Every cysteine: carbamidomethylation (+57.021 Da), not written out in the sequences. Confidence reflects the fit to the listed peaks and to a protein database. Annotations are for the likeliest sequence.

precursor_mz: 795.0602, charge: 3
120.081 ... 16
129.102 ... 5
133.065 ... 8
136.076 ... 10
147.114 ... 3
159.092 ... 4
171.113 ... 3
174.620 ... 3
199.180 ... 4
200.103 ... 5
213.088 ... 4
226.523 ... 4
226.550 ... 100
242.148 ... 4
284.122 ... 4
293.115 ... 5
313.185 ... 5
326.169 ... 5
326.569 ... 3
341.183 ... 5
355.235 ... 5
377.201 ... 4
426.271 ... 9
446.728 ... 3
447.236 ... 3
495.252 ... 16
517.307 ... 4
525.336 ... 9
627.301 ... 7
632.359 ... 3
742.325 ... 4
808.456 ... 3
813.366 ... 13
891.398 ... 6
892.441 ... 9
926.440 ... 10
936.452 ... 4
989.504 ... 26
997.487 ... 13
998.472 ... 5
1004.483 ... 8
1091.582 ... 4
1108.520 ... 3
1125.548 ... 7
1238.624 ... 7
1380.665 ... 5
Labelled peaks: 120.081 is immonium F, 136.076 is immonium Y, 293.115 is b_2+, 326.169 is internal PDI, 341.183 is internal AATP, 446.728 is y_8++, 495.252 is y_9++, 517.307 is y_5+, 891.398 is b_7+, 892.441 is y_8+, 989.504 is y_9+, 1004.483 is b_8+
Plausible peptides: {"YELCPDIIFAATPPYDGTLAR": "strong"}
Modified residues: only the fixed ones; Molecular formula: C109H163N25O33S; Precursor mass error: +0.9 ppm; Explained intensity: 29%; Bond coverage: 6 of 20; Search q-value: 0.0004; From protein: Enoyl reductase (ER) domain-containing protein (FOMPIDRAFT_1022297, S8FR83)

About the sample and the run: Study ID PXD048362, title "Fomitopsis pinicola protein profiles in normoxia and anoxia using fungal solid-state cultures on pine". The analysed material came from Fomitopsis pinicola. Enzymatic digestion was performed using trypsin. MS instrument: Orbitrap Exploris 480.